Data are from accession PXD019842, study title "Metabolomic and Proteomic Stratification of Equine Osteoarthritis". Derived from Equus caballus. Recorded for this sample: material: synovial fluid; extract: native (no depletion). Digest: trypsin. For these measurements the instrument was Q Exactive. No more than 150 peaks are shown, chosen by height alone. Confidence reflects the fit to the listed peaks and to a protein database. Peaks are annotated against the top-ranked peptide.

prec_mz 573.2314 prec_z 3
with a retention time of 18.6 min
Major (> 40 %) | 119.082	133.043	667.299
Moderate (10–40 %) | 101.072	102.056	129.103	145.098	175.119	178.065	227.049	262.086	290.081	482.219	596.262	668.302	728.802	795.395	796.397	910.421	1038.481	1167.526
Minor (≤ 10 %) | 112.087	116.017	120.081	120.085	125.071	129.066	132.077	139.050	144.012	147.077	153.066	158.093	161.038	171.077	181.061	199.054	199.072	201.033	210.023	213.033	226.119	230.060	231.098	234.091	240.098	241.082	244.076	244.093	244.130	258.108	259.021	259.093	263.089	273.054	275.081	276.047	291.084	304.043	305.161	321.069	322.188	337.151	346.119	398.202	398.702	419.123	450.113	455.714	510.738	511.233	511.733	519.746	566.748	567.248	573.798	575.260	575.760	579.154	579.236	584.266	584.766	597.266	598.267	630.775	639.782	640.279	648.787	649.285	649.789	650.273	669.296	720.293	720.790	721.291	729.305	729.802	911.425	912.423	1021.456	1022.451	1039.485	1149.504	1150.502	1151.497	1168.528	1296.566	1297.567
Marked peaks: 175.119 (y1 +R), 322.188 (y2 +F), 482.219 (y3 +C[Carbamidomethyl]), 596.262 (y4 +N), 667.299 (y5 +A), 795.395 (y6 +K), 398.202 (y6++), 910.421 (y7 +D), 455.714 (y7++), 1038.481 (y8 +Q), 519.746 (y8++), 1167.526 (y9 +E), 584.266 (y9++), 1296.566 (y10 +E), 648.787 (y10++), 728.802 (y11++ +C[Carbamidomethyl]), 262.086 (b2 +TC[Carbamidomethyl]), 158.093 (y1-NH3), 305.161 (y2-NH3), 579.236 (y4-NH3), 650.273 (y5-NH3), 1021.456 (y8-NH3), 510.738 (y8-H2O++), 511.233 (y8-NH3++), 1149.504 (y9-H2O), 1150.502 (y9-NH3), 575.260 (y9-H2O++), 639.782 (y10-H2O++), 720.293 (y11-NH3++), 244.076 (b2-H2O), 234.091 (a2), 231.098 (internal-EE-CO), 240.098 (internal-EQ-H2O), 241.082 (internal-EE-H2O), 244.093 (internal-QD), 244.130 (internal-DK), 258.108 (internal-EQ), 259.093 (internal-EE), 275.081 (internal-NC[Carbamidomethyl]), 290.081 (internal-C[Carbamidomethyl]E), 321.069 (internal-C[Carbamidomethyl]C[Carbamidomethyl]), 346.119 (internal-ANC[Carbamidomethyl]), 419.123 (internal-C[Carbamidomethyl]EE), 450.113 (internal-C[Carbamidomethyl]C[Carbamidomethyl]E), 579.154 (internal-C[Carbamidomethyl]C[Carbamidomethyl]EE), 101.072 (imm. Q), 102.056 (imm. E), 112.087 (imm. R-NH3), 120.081 (imm. F), 133.043 (imm. C(cam)), 263.089 (b2 iso1), 291.084 (internal-C[Carbamidomethyl]E iso1), 398.702 (y6++ iso1), 511.733 (y8-NH3++ iso1), 575.760 (y9-H2O++ iso1), 584.766 (y9++ iso1), 597.266 (y4 iso1), 598.267 (y4 iso2), 640.279 (y10-H2O++ iso1), 649.285 (y10++ iso1), 649.789 (y10++ iso2), 668.302 (y5 iso1), 720.790 (y11-NH3++ iso1), 721.291 (y11-NH3++ iso2), 729.305 (y11++ iso1), 729.802 (y11++ iso2), 796.397 (y6 iso1), 911.425 (y7 iso1), 912.423 (y7 iso2), 1022.451 (y8-NH3 iso1), 1039.485 (y8 iso1), 1151.497 (y9-NH3 iso1), 1168.528 (y9 iso1), 1297.567 (y10 iso1)
Call: TC[Carbamidomethyl]C[Carbamidomethyl]EEQDKANC[Carbamidomethyl]FR
Chance of being right: 0.99
PTMs: carbamidomethylation on C2, carbamidomethylation on C3 and carbamidomethylation on C11; Molecular formula: C66H104N22O26S3; Share of listed intensity explained: 67%; Backbone bonds with an ion: 11 of 12; Protein match: Afamin (AFM, F7B3I5); Position in protein: 191-203; Precursor neutral mass: 1716.672 Da; Order taken from the database: T1-C2